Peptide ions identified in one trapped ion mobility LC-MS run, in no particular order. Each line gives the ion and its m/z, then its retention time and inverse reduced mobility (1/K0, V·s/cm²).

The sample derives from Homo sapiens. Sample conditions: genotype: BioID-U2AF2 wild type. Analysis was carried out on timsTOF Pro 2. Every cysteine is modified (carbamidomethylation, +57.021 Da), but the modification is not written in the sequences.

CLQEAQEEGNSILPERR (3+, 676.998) RT 50.2 min; 1/K0 = 0.945
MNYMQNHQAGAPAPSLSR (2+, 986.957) RT 45.4 min; 1/K0 = 1.165
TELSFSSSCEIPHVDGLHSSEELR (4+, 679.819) RT 68.5 min; 1/K0 = 0.984
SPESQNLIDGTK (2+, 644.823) RT 35.5 min; 1/K0 = 0.952
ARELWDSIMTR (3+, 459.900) RT 65.4 min; 1/K0 = 0.784
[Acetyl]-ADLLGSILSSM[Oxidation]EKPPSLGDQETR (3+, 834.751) RT 99.2 min; 1/K0 = 1.013
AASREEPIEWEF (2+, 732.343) RT 74.5 min; 1/K0 = 0.999
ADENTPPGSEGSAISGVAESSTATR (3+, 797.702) RT 54.3 min; 1/K0 = 1.059
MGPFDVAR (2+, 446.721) RT 55.7 min; 1/K0 = 0.843
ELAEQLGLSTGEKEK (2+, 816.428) RT 50.8 min; 1/K0 = 1.144
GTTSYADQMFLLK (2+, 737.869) RT 74.9 min; 1/K0 = 1.023
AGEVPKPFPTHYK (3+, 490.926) RT 37.8 min; 1/K0 = 0.843
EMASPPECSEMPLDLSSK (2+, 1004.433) RT 68.7 min; 1/K0 = 1.177
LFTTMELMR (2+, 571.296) RT 72.5 min; 1/K0 = 0.915
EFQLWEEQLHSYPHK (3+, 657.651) RT 62.6 min; 1/K0 = 0.930
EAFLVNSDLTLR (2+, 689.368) RT 75.7 min; 1/K0 = 1.000
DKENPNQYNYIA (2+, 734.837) RT 49.2 min; 1/K0 = 1.017
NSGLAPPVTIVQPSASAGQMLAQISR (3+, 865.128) RT 91.3 min; 1/K0 = 1.111
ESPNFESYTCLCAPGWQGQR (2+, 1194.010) RT 75.4 min; 1/K0 = 1.255
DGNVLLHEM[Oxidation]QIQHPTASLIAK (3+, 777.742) RT 61.4 min; 1/K0 = 1.000
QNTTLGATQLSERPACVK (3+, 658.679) RT 45.8 min; 1/K0 = 0.972
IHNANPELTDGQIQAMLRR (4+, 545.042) RT 60.5 min; 1/K0 = 0.873
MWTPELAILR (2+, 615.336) RT 86.4 min; 1/K0 = 0.936
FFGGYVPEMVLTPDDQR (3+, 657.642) RT 88.4 min; 1/K0 = 0.913
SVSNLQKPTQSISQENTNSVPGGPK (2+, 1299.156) RT 46.7 min; 1/K0 = 1.329
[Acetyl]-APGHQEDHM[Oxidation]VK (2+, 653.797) RT 32.2 min; 1/K0 = 0.952
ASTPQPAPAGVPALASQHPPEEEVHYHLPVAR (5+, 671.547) RT 65.0 min; 1/K0 = 0.981
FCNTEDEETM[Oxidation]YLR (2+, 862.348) RT 53.8 min; 1/K0 = 1.089
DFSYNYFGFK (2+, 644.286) RT 81.2 min; 1/K0 = 0.954
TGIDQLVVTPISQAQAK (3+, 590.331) RT 74.4 min; 1/K0 = 0.920
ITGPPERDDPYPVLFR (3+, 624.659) RT 67.8 min; 1/K0 = 0.905
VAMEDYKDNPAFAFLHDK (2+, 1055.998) RT 72.8 min; 1/K0 = 1.251
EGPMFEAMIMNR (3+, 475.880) RT 77.4 min; 1/K0 = 0.802
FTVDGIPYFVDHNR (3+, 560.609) RT 75.0 min; 1/K0 = 0.845